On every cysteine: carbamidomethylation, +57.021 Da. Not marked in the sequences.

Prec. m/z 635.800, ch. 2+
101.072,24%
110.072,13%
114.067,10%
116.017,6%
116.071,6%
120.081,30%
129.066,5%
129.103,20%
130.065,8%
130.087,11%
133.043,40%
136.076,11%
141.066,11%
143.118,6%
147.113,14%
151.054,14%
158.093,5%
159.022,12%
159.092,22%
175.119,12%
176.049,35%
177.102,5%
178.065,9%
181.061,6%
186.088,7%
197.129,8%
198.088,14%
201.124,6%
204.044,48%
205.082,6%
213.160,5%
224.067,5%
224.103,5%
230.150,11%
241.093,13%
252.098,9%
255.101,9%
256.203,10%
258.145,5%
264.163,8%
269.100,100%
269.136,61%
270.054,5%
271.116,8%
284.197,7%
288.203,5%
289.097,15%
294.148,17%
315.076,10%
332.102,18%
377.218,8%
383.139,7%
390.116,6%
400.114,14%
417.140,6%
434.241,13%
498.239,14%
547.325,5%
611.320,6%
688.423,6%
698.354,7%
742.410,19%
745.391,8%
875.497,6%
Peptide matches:
1. (carb)-CQLQSLGFM(ox)K: fairly high
Modifications: carbamylation on the N-terminus and oxidation on M9
Elemental formula: C53H87N15O17S2
Calculated monoisotopic mass: 1269.5846 Da
Peaks accounted for: 101.072 = Imm-Q, 120.081 = Imm-F, 129.103 = y1-H2O, 130.087 = y1-NH3, 133.043 = Imm-C(cam), 147.113 = y1, 176.049 = a1, 204.044 = b1, 230.150 = y2-CH4SO, 258.145 = internal SLG, 294.148 = y2, 315.076 = b2-NH3, 332.102 = b2, 377.218 = y3-CH4SO, 434.241 = y4-CH4SO, 498.239 = y4, 547.325 = y5-CH4SO, 611.320 = y5, 698.354 = y6, 875.497 = y8-CH4SO

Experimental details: Sample species: Rattus norvegicus. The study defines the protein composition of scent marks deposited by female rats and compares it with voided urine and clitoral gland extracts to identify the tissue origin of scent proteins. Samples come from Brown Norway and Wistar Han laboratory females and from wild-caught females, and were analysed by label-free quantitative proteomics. Protease used: trypsin.